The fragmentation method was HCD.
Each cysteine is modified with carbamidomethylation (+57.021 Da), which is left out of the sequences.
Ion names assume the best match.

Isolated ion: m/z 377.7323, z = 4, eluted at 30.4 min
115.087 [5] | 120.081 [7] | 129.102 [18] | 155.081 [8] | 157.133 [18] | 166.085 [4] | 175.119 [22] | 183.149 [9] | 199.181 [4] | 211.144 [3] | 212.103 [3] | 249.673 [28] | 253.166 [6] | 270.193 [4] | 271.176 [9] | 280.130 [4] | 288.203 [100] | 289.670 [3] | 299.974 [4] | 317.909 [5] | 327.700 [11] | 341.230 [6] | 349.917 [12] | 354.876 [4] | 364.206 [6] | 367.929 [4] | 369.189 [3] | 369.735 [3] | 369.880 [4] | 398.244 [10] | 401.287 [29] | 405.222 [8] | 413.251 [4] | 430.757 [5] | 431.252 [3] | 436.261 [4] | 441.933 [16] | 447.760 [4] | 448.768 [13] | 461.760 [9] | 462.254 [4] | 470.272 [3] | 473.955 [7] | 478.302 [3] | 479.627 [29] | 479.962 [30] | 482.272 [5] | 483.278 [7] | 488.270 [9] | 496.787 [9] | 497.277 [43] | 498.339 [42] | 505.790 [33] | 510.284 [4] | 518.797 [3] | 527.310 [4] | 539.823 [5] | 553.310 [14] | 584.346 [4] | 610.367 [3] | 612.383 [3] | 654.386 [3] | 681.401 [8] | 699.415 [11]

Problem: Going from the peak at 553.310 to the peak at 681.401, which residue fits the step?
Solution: The gap is 128.091, which matches lysine (K), residue mass 128.095.

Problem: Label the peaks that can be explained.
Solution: a2 at 157.133, y1 at 175.119, int PI-28 at 183.149, int PI at 211.144, int NP at 212.103, y4^2 at 249.673, y2-18 at 270.193, y2-17 at 271.176, y2 at 288.203, b3 at 341.230, int RPD at 369.189, b10^3 at 369.880, y3 at 401.287, y11^3 at 441.933, b8^2 at 448.768, y8^2 at 478.302, y12^3 at 479.627, y12^3 isotope at 479.962, int IRPD at 482.272, b9-18^2 at 496.787, b9-17^2 at 497.277, y4 at 498.339, b9^2 at 505.790, y9-17^2 at 527.310, b5 at 553.310, y10^2 at 584.346, y5 at 612.383, b6 at 681.401, y6 at 699.415

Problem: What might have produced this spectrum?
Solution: AIRPDKKSNPIIR (prob. 99%)

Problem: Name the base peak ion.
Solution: It is y2 at m/z 288.203: the last 2 residues (IR), charge 1+.

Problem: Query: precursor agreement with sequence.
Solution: That is an error of +0.4 ppm, since the calculated m/z is 377.7321.